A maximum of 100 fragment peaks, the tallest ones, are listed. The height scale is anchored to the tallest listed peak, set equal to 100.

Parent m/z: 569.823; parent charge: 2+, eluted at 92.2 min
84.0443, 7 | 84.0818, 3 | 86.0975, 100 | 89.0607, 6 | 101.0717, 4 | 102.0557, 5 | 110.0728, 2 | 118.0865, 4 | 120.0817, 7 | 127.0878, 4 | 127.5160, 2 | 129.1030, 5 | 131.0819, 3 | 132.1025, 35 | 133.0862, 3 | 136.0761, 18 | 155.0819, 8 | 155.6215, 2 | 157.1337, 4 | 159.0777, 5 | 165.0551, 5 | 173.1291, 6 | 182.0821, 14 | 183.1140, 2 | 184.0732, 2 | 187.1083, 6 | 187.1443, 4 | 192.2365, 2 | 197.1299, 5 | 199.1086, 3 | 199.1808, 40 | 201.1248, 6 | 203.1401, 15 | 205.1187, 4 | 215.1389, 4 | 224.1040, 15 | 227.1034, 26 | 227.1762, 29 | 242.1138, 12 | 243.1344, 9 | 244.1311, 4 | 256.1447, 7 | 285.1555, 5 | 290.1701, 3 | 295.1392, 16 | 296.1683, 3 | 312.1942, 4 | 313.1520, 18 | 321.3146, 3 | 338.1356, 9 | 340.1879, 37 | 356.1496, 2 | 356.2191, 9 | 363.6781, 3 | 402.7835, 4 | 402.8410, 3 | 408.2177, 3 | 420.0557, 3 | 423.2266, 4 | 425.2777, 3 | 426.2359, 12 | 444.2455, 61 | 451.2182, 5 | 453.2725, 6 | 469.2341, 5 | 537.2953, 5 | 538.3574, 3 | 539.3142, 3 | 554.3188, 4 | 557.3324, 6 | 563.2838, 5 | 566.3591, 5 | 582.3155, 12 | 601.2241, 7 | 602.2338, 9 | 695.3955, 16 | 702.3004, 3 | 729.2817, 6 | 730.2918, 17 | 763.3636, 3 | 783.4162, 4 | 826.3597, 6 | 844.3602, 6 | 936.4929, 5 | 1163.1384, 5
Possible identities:
  LLEPELPGSAL (confidence 99%)
Elemental formula: C52H87N11O17
Matched intensity: 65%
Source protein: ADP-dependent glucokinase (ADPGK, Q9BRR6)
Position in protein: 22-32
Stretches of unproven order: P7-G8
Annotation:
  86.0975 imm L/I
  444.2455 y5
  199.1808 a2
  340.1879 int LEP
  132.1025 y1
  227.1762 b2
  227.1034 int EP
  313.1520 int PGSA
  695.3955 b6
  203.1401 y2
  224.1040 int PGS-H2O
  582.3155 b5
  242.1138 int PGS
  426.2359 y5-H2O
  356.2191 b3
  243.1344 int LE
  155.0819 int PG
  84.0443 imm E-H2O
  453.2725 b4
  557.3324 y6
  102.0557 imm E
  469.2341 int LEPE
  159.0777 int SA
  215.1389 int LE-CO
  554.3188 a5
  127.0878 int PG-CO
  290.1701 y3
  425.2777 a4
  131.0819 int SA-CO
  539.3142 y6-H2O
  199.1086 int EP-CO

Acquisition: Taxonomy: Homo sapiens. Sample details: extract: MHC class I immunoprecipitated peptides. A protease was not used on the sample before the peptides were measured. Which instrument? orbitrap.